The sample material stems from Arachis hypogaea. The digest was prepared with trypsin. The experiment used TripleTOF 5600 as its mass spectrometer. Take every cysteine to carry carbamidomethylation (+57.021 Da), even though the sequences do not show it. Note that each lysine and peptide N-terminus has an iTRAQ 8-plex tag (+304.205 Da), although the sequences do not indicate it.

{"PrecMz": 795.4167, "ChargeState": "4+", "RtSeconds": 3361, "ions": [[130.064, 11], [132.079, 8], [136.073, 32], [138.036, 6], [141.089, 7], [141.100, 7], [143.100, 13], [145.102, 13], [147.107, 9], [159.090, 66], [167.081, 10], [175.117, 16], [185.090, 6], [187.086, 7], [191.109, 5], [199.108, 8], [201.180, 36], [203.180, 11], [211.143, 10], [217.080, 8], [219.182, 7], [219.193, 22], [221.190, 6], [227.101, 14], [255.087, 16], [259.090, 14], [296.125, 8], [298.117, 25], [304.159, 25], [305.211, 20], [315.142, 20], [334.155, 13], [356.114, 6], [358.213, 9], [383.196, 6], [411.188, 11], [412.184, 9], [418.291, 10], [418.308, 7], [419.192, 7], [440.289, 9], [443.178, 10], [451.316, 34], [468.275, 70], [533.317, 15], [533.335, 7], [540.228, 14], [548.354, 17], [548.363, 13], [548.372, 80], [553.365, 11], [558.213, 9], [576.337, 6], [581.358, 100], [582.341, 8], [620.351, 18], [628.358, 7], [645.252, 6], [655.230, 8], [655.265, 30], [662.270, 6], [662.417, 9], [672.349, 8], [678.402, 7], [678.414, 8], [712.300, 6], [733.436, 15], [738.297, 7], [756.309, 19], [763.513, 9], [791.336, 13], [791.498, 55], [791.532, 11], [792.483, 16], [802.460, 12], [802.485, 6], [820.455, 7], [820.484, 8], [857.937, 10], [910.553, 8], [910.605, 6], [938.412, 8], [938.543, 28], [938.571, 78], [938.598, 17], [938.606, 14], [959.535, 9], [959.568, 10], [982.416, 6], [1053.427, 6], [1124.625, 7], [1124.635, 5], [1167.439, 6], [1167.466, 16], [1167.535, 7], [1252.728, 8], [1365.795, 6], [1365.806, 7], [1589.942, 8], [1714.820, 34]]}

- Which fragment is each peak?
  159.090: Imm-W, 305.211: tag ion, 358.213: internal PLF, 411.188: internal PPSE, 412.184: internal PEAN, 440.289: a(1), 443.178: internal PSEE, 451.316: y(1), 468.275: b(1), 540.228: internal PPSEE, 548.372: y(2), 553.365: a(2), 581.358: b(2), 662.417: y(3), 672.349: internal PLFWQ, 678.414: b(3), 791.498: b(4), 857.937: y(13) 2+, 938.571: b(5), 959.535: y(6), 1124.635: b(6), 1252.728: b(7), 1365.795: b(8), 1714.820: y(13)

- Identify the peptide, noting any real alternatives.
    YLPLFWQLVPPSEEDTPEANPK - very high, 99%

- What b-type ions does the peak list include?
  b1, b2, b3, b4, b5, b6, b7 and b8.

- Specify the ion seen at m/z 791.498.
  The signal at m/z 791.498 is annotated b(4): the first 4 residues (YLPL), charge 1+.

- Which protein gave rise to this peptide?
  glutamate synthase (ferredoxin) (Ahy_A06g026891, A0A445CLY7), residues 1590 to 1611.